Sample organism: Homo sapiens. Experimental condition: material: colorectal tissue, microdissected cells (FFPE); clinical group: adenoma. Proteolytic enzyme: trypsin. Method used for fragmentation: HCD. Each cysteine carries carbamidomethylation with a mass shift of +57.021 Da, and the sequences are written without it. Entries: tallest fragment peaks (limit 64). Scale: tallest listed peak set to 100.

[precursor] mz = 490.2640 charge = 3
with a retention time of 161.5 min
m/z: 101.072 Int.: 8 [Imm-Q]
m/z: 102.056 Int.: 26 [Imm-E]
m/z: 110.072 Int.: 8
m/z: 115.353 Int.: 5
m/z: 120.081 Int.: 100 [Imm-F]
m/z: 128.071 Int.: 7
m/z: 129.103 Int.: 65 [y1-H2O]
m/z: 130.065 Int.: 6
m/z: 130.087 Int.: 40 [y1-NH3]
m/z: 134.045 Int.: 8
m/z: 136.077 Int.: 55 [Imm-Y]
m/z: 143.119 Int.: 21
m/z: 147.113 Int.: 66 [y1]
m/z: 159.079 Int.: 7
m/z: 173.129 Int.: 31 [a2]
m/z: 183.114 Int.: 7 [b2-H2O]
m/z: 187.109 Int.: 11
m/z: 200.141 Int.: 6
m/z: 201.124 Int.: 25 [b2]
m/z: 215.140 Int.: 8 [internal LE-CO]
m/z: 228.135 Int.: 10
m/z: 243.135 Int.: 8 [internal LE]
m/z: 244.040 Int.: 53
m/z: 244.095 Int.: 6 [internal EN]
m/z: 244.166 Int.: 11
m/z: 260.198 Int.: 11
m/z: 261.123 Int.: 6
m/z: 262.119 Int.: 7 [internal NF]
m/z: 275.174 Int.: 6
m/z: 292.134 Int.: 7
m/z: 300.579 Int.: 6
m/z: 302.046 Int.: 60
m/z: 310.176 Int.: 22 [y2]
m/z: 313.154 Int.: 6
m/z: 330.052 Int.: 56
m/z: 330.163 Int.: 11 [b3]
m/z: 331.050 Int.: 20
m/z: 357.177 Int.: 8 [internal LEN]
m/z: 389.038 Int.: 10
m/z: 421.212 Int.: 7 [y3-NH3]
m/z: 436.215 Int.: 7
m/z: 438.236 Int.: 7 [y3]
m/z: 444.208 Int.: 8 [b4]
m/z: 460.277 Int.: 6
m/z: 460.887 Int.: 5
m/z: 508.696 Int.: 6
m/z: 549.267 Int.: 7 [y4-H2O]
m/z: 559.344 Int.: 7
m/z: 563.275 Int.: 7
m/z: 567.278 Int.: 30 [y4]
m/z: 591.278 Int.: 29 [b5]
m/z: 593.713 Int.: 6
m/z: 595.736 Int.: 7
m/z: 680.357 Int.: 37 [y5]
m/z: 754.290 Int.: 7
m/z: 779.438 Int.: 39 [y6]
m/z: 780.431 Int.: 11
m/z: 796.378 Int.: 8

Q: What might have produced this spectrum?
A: SLENFVVLEQYK
Estimated confidence: 0.99

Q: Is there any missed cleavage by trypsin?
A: None present.

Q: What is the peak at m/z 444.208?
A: The ion b4 accounts for m/z 444.208: the first 4 residues (SLEN), charge 1+.

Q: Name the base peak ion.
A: m/z 120.081, ion Imm-F, the immonium ion of phenylalanine.